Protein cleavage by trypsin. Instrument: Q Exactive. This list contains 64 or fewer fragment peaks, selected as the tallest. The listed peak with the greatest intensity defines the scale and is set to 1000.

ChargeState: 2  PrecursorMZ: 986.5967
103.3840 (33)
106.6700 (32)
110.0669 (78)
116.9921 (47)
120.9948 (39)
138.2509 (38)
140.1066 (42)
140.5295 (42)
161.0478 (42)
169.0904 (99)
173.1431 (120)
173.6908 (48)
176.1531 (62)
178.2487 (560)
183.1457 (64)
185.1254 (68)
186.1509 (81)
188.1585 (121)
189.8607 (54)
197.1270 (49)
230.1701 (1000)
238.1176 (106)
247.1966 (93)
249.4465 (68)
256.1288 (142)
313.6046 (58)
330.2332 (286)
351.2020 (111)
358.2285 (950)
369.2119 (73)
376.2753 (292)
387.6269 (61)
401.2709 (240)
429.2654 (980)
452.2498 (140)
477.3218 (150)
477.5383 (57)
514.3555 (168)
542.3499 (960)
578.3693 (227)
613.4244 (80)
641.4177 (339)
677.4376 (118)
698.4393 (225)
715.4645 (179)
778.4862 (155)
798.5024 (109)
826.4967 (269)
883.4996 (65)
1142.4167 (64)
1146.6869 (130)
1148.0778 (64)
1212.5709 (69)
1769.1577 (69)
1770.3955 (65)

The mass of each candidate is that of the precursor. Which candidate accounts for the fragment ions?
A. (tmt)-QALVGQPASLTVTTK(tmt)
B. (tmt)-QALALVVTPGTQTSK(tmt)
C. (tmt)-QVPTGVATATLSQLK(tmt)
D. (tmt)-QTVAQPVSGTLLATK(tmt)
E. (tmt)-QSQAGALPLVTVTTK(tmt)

Final answer: A, (tmt)-QALVGQPASLTVTTK(tmt).

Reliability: 0.99
What each peak is: 230.1701 is intact tag, 238.1176 is internal PAS-18, 256.1288 is internal PAS, 330.2332 is a1, 358.2285 is b1, 369.2119 is internal PASL, 376.2753 is y1, 401.2709 is a2, 429.2654 is b2, 477.3218 is y2, 514.3555 is a3, 542.3499 is b3, 578.3693 is y3, 613.4244 is a4, 641.4177 is b4, 677.4376 is y4, 698.4393 is b5, 778.4862 is y5, 798.5024 is a6, 826.4967 is b6, 1146.6869 is y9